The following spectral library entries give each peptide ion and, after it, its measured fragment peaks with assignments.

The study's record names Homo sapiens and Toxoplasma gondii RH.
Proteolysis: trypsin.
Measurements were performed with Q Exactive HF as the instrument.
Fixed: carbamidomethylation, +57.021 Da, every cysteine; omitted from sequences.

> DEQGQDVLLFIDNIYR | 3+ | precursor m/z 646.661
    mz 120.0813 intens 36 <F immonium>
    mz 175.1195 intens 18 <y(1)>
    mz 217.0826 intens 18 <a(2)>
    mz 233.1654 intens 30 <internal LF-CO>
    mz 245.0767 intens 14 <b(2)>
    mz 261.1595 intens 13 <internal LF>
    mz 301.1158 intens 13 <internal GQD>
    mz 314.1469 intens 12 <internal QGQ>
    mz 321.1555 intens 20 <y(2)-NH3>
    mz 338.1830 intens 31 <y(2)>
    mz 343.1619 intens 34 <internal QDV>
    mz 373.1351 intens 19 <b(3)>
    mz 412.1453 intens 47 <b(4)-H2O>
    mz 429.1704 intens 27 <internal QGQD>
    mz 451.2671 intens 21 <y(3)>
    mz 511.2150 intens 31
    mz 540.2046 intens 29 <b(5)-H2O>
    mz 548.2836 intens 26 <y(4)-NH3>
    mz 565.3109 intens 281 <y(4)>
    mz 603.3109 intens 14
    mz 624.2950 intens 14
    mz 641.3389 intens 16
    mz 655.2303 intens 31 <b(6)-H2O>
    mz 663.3121 intens 34 <y(5)-NH3>
    mz 673.2445 intens 99 <b(6)>
    mz 680.3375 intens 534 <y(5)>
    mz 691.3060 intens 17
    mz 737.2684 intens 26
    mz 755.2912 intens 39 <b(7)-NH3>
    mz 772.3116 intens 123 <b(7)>
    mz 776.4032 intens 22
    mz 786.3211 intens 14
    mz 793.4214 intens 583 <y(6)>
    mz 867.3803 intens 47 <b(8)-H2O>
    mz 885.3969 intens 110 <b(8)>
    mz 923.4669 intens 58 <y(7)-NH3>
    mz 940.4907 intens 1000 <y(7)>
    mz 998.4863 intens 33 <b(9)>
    mz 1053.5750 intens 515 <y(8)>
    mz 1166.6527 intens 199 <y(9)>
Match confidence: 99%

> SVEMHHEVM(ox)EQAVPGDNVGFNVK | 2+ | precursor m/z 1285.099
    mz 483.2206 intens 33 <internal PGDNV>
    mz 556.2558 intens 40 <a(5)>
    mz 564.3159 intens 86 <y(5)>
    mz 584.2500 intens 57 <b(5)>
    mz 693.3149 intens 53 <a(6)>
    mz 721.3100 intens 90 <b(6)>
    mz 777.4320 intens 97 <y(7)>
    mz 784.3299 intens 41
    mz 801.3533 intens 76
    mz 850.3523 intens 176 <b(7)>
    mz 872.4273 intens 30
    mz 876.4253 intens 30
    mz 883.3987 intens 31
    mz 900.4221 intens 106
    mz 921.4235 intens 58 <a(8)>
    mz 940.4210 intens 40
    mz 949.4241 intens 197 <b(8)>
    mz 1012.4834 intens 30
    mz 1029.5051 intens 155 <y(10)-NH3>
    mz 1032.4521 intens 35 <b(9)-CH4SO>
    mz 1046.5287 intens 1000 <y(10)>
    mz 1096.4583 intens 42 <b(9)>
    mz 1145.5935 intens 107 <y(11)>
    mz 1161.5085 intens 56 <b(10)-CH4SO>
    mz 1216.6327 intens 52 <y(12)>
    mz 1225.5027 intens 54 <b(10)>
    mz 1244.0854 intens 41
    mz 1253.0977 intens 138 <precursor-CH4SO^2>
    mz 1289.5581 intens 92 <b(11)-CH4SO>
    mz 1353.5559 intens 99 <b(11)>
    mz 1360.5959 intens 225 <b(12)-CH4SO>
    mz 1406.5898 intens 37 <b(12)-H2O>
    mz 1424.5948 intens 240 <b(12)>
    mz 1431.6769 intens 58
    mz 1441.6481 intens 38
    mz 1459.6674 intens 436 <b(13)-CH4SO>
    mz 1495.6713 intens 82 <a(13)>
    mz 1505.6515 intens 56 <b(13)-H2O>
    mz 1523.6649 intens 501 <b(13)>
    mz 1556.7610 intens 65
Match confidence: 99%

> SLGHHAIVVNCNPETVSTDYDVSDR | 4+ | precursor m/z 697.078
    mz 201.1237 intens 117 <b(2)>
    mz 310.1406 intens 104
    mz 362.2037 intens 105
    mz 377.1782 intens 116 <y(3)>
    mz 476.2414 intens 264 <y(4)>
    mz 546.3270 intens 330
    mz 591.2755 intens 316 <y(5)>
    mz 603.3046 intens 203 <b(6)>
    mz 651.8228 intens 204 <b(12)^2>
    mz 659.4105 intens 328
    mz 699.3742 intens 289
    mz 714.2798 intens 108
    mz 716.3909 intens 360 <b(7)>
    mz 754.3383 intens 600 <y(6)>
    mz 790.4551 intens 505
    mz 794.3769 intens 123
    mz 806.3802 intens 227 <b(15)-H2O^2>
    mz 815.4551 intens 528 <b(8)>
    mz 863.4268 intens 122
    mz 869.3631 intens 477 <y(7)>
    mz 882.4398 intens 162
    mz 891.4247 intens 268
    mz 901.4855 intens 262
    mz 914.5192 intens 346 <b(9)>
    mz 919.5122 intens 232
    mz 934.4583 intens 181
    mz 970.4233 intens 509 <y(8)>
    mz 1021.4237 intens 299
    mz 1028.4730 intens 463
    mz 1038.4581 intens 164
    mz 1046.5137 intens 320
    mz 1057.4449 intens 1000 <y(9)>
    mz 1078.5345 intens 142
    mz 1121.4836 intens 216
    mz 1156.5084 intens 264 <y(10)>
    mz 1163.5796 intens 803
    mz 1175.5404 intens 419
    mz 1180.5319 intens 246
    mz 1257.5721 intens 426 <y(11)>
    mz 1302.6321 intens 423 <b(12)>
Match confidence: 99%